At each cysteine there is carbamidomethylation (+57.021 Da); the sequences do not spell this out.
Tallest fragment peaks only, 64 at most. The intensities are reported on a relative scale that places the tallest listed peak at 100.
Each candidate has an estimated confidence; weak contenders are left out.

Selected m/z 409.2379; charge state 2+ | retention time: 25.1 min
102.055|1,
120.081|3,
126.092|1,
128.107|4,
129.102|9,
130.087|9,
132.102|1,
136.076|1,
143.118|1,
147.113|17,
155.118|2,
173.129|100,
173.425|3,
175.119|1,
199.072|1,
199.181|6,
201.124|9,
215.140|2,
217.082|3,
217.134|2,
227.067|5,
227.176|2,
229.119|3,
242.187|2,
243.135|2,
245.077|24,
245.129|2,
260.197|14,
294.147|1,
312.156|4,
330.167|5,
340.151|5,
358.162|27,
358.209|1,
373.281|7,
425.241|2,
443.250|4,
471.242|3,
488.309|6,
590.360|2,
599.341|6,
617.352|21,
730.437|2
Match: SLEDLIK, 99%
Mods: none | Formula: C36H64N8O13 | Theoretical neutral mass: 816.4593 Da | Matched intensity: 90% | Bond coverage: 6 of 6 | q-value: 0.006 | Observed mass: 816.461 Da
Fragment matches: 102.06 -> immonium E | 129.10 -> y1-H2O | 130.09 -> y1-NH3 | 147.11 -> y1 | 173.13 -> a2 | 199.18 -> int. LI-CO | 201.12 -> b2 | 215.14 -> int. LE-CO | 217.08 -> int. ED-CO | 227.07 -> int. ED-H2O | 227.18 -> int. LI | 229.12 -> int. DL | 242.19 -> y2-H2O | 243.14 -> int. LE | 245.08 -> int. ED | 260.20 -> y2 | 312.16 -> b3-H2O | 330.17 -> b3 | 340.15 -> int. LED-H2O | 358.16 -> int. LED | 373.28 -> y3 | 471.24 -> int. LEDL | 488.31 -> y4 | 599.34 -> y5-H2O | 617.35 -> y5 | 730.44 -> y6

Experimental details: organism=Arabidopsis thaliana. Experimental condition: strain: T87 cell line; material: cultured cells; genotype: stably expressing 3xFLAG-10xHis-NRPE1 and GFP; extract: anti-FLAG affinity purified Pol V complex; medium: JPL3 medium. Cleaved with trypsin. Precursors were fragmented using HCD; instrument: Q Exactive.